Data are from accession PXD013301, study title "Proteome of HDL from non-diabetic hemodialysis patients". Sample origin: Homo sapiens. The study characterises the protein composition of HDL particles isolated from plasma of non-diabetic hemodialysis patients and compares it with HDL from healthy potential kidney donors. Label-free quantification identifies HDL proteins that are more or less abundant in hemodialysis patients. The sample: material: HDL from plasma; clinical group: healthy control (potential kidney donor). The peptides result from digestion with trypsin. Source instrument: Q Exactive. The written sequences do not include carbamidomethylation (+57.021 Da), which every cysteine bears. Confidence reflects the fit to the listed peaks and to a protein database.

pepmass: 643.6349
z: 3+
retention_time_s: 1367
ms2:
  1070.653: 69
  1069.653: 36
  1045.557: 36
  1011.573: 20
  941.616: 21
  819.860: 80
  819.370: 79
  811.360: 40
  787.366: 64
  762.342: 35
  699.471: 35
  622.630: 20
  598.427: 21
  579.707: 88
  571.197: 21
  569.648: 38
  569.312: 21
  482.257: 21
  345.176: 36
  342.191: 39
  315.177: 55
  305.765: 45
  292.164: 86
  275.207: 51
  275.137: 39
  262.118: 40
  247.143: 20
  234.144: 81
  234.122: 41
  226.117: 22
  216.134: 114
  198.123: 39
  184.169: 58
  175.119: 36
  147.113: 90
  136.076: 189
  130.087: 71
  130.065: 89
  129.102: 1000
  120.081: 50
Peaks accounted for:
y1 147.113
y2 234.144
y4 482.257
y13(2+) 762.342
y14(2+) 819.370
b2 292.164
y1-18 129.102
y1-17 130.087
y2-18 216.134
y7-64 811.360
y14-64(2+) 787.366
b2-17 275.137
imm(F) 120.081
imm(Y) 136.076
Shortlist:
- YKNFATSNKM(ox)DMTFSK 0.50
- YKNFATSNKMDM(ox)TFSK 0.40
The fragments leave the site open.
Protein: Apolipoprotein B-100 (APOB, P04114)
Protein's organism: Homo sapiens
Neutral mass: 1927.883 Da
Looks chimeric with: SKEQLTPLIKK [z=2] - y2 275.207, b3 345.176, y5 598.427, y6 699.471, y9 1069.653